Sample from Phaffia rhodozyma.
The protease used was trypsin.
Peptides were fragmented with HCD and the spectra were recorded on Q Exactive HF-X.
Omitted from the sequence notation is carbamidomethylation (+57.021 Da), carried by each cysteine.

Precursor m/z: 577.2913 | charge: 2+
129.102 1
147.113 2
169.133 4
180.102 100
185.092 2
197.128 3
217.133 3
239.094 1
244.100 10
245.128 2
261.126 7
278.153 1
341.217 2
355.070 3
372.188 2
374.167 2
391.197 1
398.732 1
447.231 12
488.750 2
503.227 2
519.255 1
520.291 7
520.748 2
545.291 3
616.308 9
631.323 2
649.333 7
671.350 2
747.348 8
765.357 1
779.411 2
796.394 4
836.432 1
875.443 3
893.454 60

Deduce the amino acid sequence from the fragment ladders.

Since the precursor at m/z 577.2913 has charge 2+, its neutral mass is 1152.568 Da.

From a start of water plus a proton (19.018), the y ions read from the C-terminal end:
y1 147.113: +128.095 = K
y2 278.153: +131.040 = M
y? 520.291: +242.138 = maybe E + L/I, or K + N; order not shown
y? 649.333: +129.042 = E
y? 796.394: +147.061 = F
y? 893.454: +97.060 = P
Remaining mass between the last y ion and MH+: 260.12 = maybe L/I + M(+15.99), or P + Y; order not shown

These singly charged ions give only part of the sequence: [gap 260.12]PFE[gap 242.138]MK.

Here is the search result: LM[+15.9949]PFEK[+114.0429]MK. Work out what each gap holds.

LM[+15.9949] weighs 260.119, for the gap of 260.12.
K[+114.0429] weighs 242.138, for the gap of 242.138.
Its calculated mass is 1152.567 Da, and the precursor gives 1152.568.

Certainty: 99%
Assigned peaks: y1 at 147.113, y2 at 278.153, y3 at 520.291, y4 at 649.333, y5 at 796.394, y6 at 893.454, y6^2 at 447.231, y7^2 at 520.748, b2 at 261.126, y1-H2O at 129.102, y4-H2O at 631.323, y6-H2O at 875.443, y7-CH4SO^2 at 488.750, b2-CH4SO at 197.128, p-CH4SO^2 at 545.291, int EK[+114.0429]M at 503.227, int FEK[+114.0429] at 519.255, int PFEK[+114.0429] at 616.308, int PFEK[+114.0429]M at 747.348